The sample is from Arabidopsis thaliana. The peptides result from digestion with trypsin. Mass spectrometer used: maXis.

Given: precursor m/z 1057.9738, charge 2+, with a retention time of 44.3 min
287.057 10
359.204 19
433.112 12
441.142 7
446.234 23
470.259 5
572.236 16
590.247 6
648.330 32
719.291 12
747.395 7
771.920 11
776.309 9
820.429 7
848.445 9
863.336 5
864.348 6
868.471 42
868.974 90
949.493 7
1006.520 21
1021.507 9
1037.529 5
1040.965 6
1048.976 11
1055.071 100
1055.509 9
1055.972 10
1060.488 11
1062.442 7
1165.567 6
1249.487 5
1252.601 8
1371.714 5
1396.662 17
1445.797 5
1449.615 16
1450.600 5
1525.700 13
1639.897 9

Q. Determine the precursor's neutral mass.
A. Taking the proton mass 1.00728 off the m/z and then multiplying by 2 gives 2113.933 Da.

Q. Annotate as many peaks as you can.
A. 648.33 y6, 446.23 y4, 359.20 y3, 1396.66 y14, 572.24 b5-H2O, 1449.62 b14-H2O, 1525.70 y15, 719.29 b6, 1048.98 precursor-H2O^2+, 848.45 y8, 776.31 b7, 1252.60 y12, 747.40 y7, 949.49 y9, 590.25 b5, 1165.57 y11, 1249.49 b12-H2O, 863.34 b8

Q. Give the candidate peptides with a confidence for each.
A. (+42.01)-MESSIEGSSESTTVTTSPSR (prob. 99%)

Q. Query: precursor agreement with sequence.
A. The theoretical value, m/z 1057.9733, yields a relative error of +0.4 ppm.

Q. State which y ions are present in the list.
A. y3, y4, y6, y7, y8, y9, y11, y12, y14 and y15.

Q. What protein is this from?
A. Aberrant root formation protein 4 (ALF4, Q84VX3), residues 25 to 44 (other genes whose proteins hold it: 3).